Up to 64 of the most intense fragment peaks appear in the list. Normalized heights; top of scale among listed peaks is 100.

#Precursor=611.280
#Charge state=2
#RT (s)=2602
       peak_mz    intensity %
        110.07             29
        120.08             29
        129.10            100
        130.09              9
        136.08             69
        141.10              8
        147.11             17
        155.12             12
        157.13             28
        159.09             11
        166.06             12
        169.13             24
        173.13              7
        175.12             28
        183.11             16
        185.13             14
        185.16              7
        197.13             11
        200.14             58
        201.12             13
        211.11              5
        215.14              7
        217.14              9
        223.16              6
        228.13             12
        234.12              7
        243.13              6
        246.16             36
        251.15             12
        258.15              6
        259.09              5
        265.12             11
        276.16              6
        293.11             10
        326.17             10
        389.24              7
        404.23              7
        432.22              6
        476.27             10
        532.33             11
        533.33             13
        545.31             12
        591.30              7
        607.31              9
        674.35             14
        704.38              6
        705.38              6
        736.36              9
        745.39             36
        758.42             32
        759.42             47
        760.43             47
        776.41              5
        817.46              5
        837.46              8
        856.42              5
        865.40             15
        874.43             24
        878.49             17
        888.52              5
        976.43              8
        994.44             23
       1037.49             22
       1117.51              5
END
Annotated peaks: y1 147.11, y2 276.16, y3 389.24, y4 476.27, y5 607.31, y6 736.36, y7 865.40, y8 994.44, b2 228.13, y1-18 129.10, y1-17 130.09, y2-18 258.15, y8-18 976.43, b2-17 211.11, a2 200.14
Proposed peptide: NLEEEMSLEK
Probability correct: 90%
Modified residues: none | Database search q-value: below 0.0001 | Measured neutral mass: 1220.545 Da

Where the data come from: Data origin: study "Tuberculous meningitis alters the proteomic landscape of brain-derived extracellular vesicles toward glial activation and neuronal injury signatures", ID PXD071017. Sample: Oryctolagus cuniculus. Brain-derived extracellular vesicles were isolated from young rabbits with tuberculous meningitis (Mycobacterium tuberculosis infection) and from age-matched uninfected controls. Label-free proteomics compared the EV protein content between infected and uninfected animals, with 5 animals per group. Recorded for this sample: material: brain-derived extracellular vesicles. Digest: trypsin. Measurements were performed with Orbitrap Exploris 240 as the instrument.